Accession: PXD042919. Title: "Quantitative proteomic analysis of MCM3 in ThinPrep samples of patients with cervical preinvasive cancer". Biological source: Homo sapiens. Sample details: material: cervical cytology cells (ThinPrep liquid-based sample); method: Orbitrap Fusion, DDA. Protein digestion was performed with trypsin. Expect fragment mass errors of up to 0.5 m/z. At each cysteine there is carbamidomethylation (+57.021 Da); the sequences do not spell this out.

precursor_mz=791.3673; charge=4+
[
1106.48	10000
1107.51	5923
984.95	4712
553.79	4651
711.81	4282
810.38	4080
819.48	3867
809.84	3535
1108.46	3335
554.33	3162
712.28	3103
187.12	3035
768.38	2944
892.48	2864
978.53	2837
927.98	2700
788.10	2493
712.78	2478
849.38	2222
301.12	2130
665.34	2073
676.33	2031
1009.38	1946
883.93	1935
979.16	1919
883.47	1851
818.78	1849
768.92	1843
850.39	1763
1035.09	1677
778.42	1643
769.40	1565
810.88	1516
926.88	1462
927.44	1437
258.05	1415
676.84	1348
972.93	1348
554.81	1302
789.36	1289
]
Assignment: YHIQGSVGHDWAALTFCLPCALCQMAR
P(correct): 99%
Mods: only the fixed ones
Calculated monoisotopic mass: 3161.4456 Da
Backbone bonds with an ion: 12 of 26
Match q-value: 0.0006
From protein: Cornifelin (CNFN, Q9BYD5)
Position in protein: 80-106
Precursor neutral mass: 3161.440 Da
Order not fixed by the main ion series: Y1-H2, I3-D10, W11-A12, L14-T15, C23-R27
Identified fragments:
665.34 y5
778.42 y6
849.38 y7
1009.38 y8
1106.48 y9
553.79 y9++
1035.09 y17++
301.12 b2
676.33 b12++
711.81 b13++
818.78 b15++
892.48 b16++
972.93 b17++
809.84 b15-H2O++
883.47 b16-H2O++
768.38 b14++ or b7-NH3
1107.51 y9 13C